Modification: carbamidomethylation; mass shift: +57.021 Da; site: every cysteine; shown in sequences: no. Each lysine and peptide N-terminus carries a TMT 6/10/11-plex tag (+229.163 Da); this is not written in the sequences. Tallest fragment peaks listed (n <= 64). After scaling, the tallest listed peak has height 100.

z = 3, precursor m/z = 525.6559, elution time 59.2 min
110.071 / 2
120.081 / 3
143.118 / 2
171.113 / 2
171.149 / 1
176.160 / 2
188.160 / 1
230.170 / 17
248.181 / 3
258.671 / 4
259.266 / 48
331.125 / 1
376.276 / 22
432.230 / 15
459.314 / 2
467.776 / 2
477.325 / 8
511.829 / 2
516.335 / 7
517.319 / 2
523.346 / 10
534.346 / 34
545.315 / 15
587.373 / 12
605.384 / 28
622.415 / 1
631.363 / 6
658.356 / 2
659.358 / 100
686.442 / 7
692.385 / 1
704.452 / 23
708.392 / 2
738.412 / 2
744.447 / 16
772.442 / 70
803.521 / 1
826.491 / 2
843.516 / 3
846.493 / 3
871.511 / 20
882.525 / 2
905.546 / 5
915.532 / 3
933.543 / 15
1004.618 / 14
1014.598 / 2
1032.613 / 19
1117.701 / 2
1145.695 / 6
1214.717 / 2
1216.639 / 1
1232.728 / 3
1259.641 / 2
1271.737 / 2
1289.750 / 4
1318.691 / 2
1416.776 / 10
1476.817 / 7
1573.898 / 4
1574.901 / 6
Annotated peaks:
ion	m/z
int VA-28	143.118
int VA	171.113
whole tag	230.170
y3-18^2+	258.671
y1	376.276
b2	432.230
y2-18	459.314
y2	477.325
y3-18	516.335
a3	517.319
y3	534.346
b3	545.315
y4-18	587.373
y4	605.384
a4	631.363
b4	659.358
y5-18	686.442
y5	704.452
a5	744.447
b5	772.442
y6	803.521
a6	843.516
b6	871.511
Best hit: SDINLVVAGTK, firm
Modified residues: only the fixed ones
Chemical formula: C64[13C]8H125N15[15N]2O21
Calculated monoisotopic mass: 1573.9445 Da
Mass error: +0.9 ppm
Intensity explained: 68%
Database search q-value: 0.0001
Source protein: Polyribonucleotide nucleotidyltransferase (pnp, P50849)
Position in protein: 173-183
Order not shown by the fragments: S1-D2

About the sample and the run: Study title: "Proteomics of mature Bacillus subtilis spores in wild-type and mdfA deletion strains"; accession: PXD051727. Source organism: Bacillus subtilis PY79. Sample conditions: strain: PY79; material: mature spores; extract: high pH reversed-phase peptide fraction; fraction: 5. Digestion of the proteins employed trypsin. Instrument = Orbitrap Fusion.